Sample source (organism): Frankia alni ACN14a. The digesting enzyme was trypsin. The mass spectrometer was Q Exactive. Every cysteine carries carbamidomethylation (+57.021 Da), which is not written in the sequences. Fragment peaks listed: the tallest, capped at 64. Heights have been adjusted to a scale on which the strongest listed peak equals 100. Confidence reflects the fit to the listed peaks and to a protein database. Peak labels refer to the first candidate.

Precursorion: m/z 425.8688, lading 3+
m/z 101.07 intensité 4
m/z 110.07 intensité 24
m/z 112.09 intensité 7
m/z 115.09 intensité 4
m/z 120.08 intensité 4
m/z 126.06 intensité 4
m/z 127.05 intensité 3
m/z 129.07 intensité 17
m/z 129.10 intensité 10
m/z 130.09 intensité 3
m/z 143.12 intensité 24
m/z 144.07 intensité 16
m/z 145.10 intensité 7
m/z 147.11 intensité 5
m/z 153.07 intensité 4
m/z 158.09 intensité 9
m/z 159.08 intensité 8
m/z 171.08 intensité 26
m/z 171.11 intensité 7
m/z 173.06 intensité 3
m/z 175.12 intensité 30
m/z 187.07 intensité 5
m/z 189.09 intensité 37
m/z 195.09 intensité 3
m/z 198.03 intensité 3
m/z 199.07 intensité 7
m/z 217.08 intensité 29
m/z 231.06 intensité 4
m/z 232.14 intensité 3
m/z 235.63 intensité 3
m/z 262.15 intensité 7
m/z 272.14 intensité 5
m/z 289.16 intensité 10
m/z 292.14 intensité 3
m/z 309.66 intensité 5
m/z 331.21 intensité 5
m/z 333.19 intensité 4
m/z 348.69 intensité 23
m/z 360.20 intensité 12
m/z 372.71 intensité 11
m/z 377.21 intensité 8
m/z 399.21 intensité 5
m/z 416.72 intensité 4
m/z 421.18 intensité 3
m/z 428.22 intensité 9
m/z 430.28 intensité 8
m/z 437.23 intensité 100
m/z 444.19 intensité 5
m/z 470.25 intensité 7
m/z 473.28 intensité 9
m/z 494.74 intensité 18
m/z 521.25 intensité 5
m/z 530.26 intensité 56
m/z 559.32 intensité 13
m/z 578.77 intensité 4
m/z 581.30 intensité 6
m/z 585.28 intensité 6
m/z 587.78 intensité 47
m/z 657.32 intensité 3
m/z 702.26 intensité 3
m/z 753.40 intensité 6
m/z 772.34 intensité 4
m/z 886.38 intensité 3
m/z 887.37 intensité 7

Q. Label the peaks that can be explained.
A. 437.23 [y8 2+] | 530.26 [y10 2+] | 587.78 [y11 2+] | 189.09 [a2] | 175.12 [y1] | 217.08 [b2] | 494.74 [y9 2+] | 129.07 [int. AG] | 360.20 [y4] | 372.71 [y7 2+] | 289.16 [y3] | 473.28 [y5] | 428.22 [y8-H2O 2+] | 158.09 [y1-NH3] | 159.08 [int. DA-CO] | 112.09 [imm(R-NH3)] | 199.07 [b2-H2O] | 187.07 [int. DA] | 521.25 [y10-H2O 2+] | 272.14 [y3-NH3] | 101.07 [int. AG-CO] | 578.77 [y11-H2O 2+] | 232.14 [y2]

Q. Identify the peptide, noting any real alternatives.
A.
* TDADERDLAGGR	0.99

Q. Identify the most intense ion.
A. At m/z 437.23: y8 2+, corresponding to the last 8 residues (ERDLAGGR), charge 2+.

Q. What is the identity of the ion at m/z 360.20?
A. At m/z 360.20 the ion is y4, which denotes the last 4 residues (AGGR), charge 1+.

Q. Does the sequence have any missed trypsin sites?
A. The enzyme failed to cut after R6, giving a count of 1.